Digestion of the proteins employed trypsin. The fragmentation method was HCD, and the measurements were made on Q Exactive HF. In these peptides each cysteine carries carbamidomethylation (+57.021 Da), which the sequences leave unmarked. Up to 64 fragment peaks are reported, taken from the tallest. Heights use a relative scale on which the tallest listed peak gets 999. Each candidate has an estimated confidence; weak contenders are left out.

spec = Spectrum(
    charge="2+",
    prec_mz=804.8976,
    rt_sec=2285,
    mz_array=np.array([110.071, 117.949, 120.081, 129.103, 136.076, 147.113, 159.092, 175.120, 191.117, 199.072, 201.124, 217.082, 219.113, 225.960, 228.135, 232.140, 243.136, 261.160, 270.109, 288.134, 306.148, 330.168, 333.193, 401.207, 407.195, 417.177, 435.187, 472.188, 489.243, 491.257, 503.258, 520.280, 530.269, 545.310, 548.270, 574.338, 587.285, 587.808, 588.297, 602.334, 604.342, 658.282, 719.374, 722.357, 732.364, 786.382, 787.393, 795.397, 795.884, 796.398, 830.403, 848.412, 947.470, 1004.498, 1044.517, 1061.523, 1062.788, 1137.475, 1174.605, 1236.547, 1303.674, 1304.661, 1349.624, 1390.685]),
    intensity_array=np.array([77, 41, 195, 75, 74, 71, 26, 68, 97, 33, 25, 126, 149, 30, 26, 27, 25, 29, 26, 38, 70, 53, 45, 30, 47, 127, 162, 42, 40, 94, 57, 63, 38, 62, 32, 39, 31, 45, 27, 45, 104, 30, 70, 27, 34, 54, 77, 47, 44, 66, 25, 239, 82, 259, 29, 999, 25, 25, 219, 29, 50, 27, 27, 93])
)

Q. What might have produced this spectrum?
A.
  FASEIGGVEDLGTTGR	99%

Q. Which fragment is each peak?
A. 120.081 is immonium F; 175.120 is y1; 191.117 is a2; 199.072 is int(SE-H2O); 217.082 is int(SE); 219.113 is b2; 228.135 is int(IGG); 232.140 is y2; 243.136 is int(EI); 288.134 is b3-H2O; 306.148 is b3; 330.168 is int(SEI); 333.193 is y3; 407.195 is a4; 417.177 is b4-H2O; 435.187 is b4; 491.257 is y5; 520.280 is a5; 530.269 is b5-H2O; 548.270 is b5; 587.285 is b6-H2O; 587.808 is y12 2+; 604.342 is y6; 719.374 is y7; 722.357 is y15-H2O 2+; 795.884 is precursor-H2O 2+; 796.398 is precursor-NH3 2+; 830.403 is y8-H2O; 848.412 is y8; 947.470 is y9; 1004.498 is y10; 1061.523 is y11; 1174.605 is y12; 1390.685 is y14

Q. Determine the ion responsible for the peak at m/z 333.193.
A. The peak at m/z 333.193 is y3: the last 3 residues (TGR), charge 1+.

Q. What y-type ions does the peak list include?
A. y1, y2, y3, y5, y6, y7, y8, y9, y10, y11, y12 and y14.

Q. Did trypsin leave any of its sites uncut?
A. No.